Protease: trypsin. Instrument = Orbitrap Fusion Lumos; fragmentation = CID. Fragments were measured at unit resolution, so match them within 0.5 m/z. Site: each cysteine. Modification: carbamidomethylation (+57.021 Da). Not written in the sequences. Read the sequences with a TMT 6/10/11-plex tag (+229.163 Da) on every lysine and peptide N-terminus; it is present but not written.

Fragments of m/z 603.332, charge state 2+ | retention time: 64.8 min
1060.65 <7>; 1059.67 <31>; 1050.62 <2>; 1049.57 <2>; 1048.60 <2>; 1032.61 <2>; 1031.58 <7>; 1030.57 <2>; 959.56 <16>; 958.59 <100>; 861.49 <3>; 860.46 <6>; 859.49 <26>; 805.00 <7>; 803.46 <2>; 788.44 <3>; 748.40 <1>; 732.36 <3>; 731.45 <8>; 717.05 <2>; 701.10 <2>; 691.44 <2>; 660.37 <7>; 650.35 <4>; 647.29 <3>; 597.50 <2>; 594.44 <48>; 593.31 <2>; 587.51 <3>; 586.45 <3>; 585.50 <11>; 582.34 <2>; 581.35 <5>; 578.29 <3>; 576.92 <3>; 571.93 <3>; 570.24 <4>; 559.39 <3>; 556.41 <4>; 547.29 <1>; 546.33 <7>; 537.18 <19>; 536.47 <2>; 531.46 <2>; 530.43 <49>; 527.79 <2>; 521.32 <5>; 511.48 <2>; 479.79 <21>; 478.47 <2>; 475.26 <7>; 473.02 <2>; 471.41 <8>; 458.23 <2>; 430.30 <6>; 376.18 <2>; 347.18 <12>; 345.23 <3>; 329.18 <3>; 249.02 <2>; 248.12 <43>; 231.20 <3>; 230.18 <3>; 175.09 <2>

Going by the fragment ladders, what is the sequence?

The precursor m/z of 603.332 at charge 2+ translates to a neutral mass of 1204.649 Da.

y series, read from the C-terminus, starting from water plus a proton (19.018):
y2 248.12: +229.10 = possibly D + N, or Q + T (order not shown)
y3 347.18: +99.06 = V
y 475.26: +128.08 = possibly Q, or A + G (order not shown)
y 546.33: +71.07 = A
y 647.29: +100.96 = T
Whole peptide (MH+) minus the last y ion: 558.37 = a gap that this step does not resolve

b-ion ladder, read starting at the N-terminus, from a single proton (1.007):
b1 345.23: +344.22 = D with the terminal +229.16
b3 559.39: +214.16 = possibly D + V, or L/I + T (order not shown)
b4 660.37: +100.98 = T
b5 731.45: +71.08 = A
b6 788.44: +56.99 = G
b7 859.49: +71.05 = A
b8 958.59: +99.10 = V
b9 1059.67: +101.08 = T
The whole peptide (MH+ - H2O) lies 127.98 above the last b ion, matching Q

Together the steps give D<gap 214.16>TAGAVTQ, with each open stretch written as its mass.

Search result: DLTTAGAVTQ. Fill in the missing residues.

214.16: LT, 214.132 by calculation
Peptide mass: 1204.650 Da (calculated).

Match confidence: confident, 99%
Labelled peaks: b8 958.59, precursor-H2O++ 594.44, y2 248.12, b9 1059.67, b7 859.49, b8 13C 959.56, y3 347.18, b5 731.45, b9 13C 1060.65, y5 475.26, a9 1031.58, b4 660.37, y6 546.33, a2 430.30, b7 13C 860.46, b6 788.44, b1 345.23, y2-H2O 230.18, b5 13C 732.36, y3-H2O 329.18, b3 559.39, y7 647.29, y6 13C 547.29